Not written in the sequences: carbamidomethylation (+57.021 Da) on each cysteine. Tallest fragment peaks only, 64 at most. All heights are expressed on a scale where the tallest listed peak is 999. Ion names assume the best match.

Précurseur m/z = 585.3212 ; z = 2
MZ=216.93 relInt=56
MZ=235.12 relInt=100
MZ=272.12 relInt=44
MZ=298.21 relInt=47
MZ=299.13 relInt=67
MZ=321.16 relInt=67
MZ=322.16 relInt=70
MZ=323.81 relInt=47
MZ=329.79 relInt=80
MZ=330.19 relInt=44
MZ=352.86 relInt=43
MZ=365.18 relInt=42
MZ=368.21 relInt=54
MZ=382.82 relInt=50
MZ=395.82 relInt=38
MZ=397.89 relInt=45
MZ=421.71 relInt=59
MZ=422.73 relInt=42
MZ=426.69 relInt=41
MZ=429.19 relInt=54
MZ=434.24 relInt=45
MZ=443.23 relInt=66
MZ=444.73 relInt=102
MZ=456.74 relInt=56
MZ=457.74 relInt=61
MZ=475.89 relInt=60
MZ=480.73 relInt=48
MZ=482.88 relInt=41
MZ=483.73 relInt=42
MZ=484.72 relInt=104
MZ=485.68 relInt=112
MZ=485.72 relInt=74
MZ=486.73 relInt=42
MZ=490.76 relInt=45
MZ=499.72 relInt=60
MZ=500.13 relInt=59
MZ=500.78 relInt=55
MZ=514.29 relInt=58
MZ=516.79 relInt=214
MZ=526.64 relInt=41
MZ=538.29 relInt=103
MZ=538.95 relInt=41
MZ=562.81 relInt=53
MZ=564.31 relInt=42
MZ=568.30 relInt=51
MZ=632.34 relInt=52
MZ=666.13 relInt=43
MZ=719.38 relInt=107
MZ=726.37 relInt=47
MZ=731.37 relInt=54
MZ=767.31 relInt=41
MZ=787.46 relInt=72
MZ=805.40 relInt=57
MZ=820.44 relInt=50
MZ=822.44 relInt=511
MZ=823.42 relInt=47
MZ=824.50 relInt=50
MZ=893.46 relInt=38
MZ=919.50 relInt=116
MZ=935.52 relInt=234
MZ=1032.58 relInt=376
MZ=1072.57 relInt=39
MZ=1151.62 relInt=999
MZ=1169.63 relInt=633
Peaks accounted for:
538.29,y(4)
822.44,y(7)
935.52,y(8)
1032.58,y(9)
516.79,y(9) 2+
235.12,b(2)
632.34,b(6)
719.38,b(7)
321.16,y(2)-NH3
434.24,y(3)-NH3
330.19,b(3)-H2O
1169.63,parent
First choice: HPLNGLSLYR
Posterior probability: 0.99
Not ruled out: none
Formula: C53H84N16O14
Matched intensity: 39%
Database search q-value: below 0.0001
Protein match: Transferrin receptor protein 1 (TFRC, A0AAA9U1C1)
Location: 561-570
Taxon: Bos taurus

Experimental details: Species: Bos taurus. Digestion protease: trypsin. Mass spectrometer: timsTOF.